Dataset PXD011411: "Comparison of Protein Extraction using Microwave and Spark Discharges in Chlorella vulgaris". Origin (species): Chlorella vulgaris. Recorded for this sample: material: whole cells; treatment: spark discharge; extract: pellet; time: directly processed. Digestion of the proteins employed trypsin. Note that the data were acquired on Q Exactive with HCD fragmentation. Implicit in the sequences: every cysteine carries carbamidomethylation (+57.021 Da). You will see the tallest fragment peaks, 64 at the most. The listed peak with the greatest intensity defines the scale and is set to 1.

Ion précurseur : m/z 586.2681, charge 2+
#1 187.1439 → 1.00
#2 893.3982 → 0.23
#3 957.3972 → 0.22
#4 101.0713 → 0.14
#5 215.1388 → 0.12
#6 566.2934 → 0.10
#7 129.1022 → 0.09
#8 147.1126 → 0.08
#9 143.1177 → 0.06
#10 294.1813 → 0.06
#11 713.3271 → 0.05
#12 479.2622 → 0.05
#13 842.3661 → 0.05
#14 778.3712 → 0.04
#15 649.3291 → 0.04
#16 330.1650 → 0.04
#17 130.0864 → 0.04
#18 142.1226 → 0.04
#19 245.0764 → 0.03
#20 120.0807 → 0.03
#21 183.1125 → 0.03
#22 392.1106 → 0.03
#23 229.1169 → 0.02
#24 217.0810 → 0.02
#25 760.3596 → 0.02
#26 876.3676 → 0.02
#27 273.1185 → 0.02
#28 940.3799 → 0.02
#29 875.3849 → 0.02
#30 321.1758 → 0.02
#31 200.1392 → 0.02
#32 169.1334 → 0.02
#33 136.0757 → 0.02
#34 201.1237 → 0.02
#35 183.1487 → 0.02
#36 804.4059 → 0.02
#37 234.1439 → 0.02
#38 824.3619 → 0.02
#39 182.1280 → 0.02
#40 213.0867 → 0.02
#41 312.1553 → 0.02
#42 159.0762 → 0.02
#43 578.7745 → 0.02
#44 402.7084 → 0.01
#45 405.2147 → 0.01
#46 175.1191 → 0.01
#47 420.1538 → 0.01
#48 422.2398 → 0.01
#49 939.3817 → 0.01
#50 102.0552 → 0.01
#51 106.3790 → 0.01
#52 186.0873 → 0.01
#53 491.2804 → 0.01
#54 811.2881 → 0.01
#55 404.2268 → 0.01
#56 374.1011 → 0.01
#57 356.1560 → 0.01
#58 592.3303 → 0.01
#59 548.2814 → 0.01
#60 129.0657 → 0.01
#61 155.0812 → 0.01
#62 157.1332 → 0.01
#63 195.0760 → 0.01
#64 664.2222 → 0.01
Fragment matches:
  147.1126 y1 +K
  294.1813 y2 +F
  422.2398 y3 +Q
  479.2622 y4 +G
  566.2934 y5 +S
  713.3271 y6 +M[Oxidation]
  842.3661 y7 +E
  957.3972 y8 +D
  215.1388 b2 +TL
  330.1650 b3 +D
  129.1022 y1-H2O
  130.0864 y1-NH3
  404.2268 y3-H2O
  405.2147 y3-NH3
  548.2814 y5-H2O
  649.3291 y6-CH4SO
  778.3712 y7-CH4SO
  824.3619 y7-H2O
  893.3982 y8-CH4SO
  939.3817 y8-H2O
  312.1553 b3-H2O
  187.1439 a2
  186.0873 internal GQ
  201.1237 internal LD-CO
  217.0810 internal DE-CO
  229.1169 internal LD
  245.0764 internal DE
  273.1185 internal SGQ
  374.1011 internal DEM[Oxidation]-H2O
  392.1106 internal DEM[Oxidation]
  420.1538 internal M[Oxidation]SGQ
  101.0713 imm(Q)
  102.0552 imm(E)
  120.0807 imm(F)
Interpretation: TLDEM[Oxidation]SGQFK - very high
Calculated mass: 1170.5227 Da
Bonds covered: 8 of 9
Protein match: 33kDa oxygen evolving protein of photosystem II (D9Q98_002581, A0A9D4TTL9)
Position in protein: 137-146
Organism: Chlorella vulgaris
Order not fixed by the main ion series: T1-L2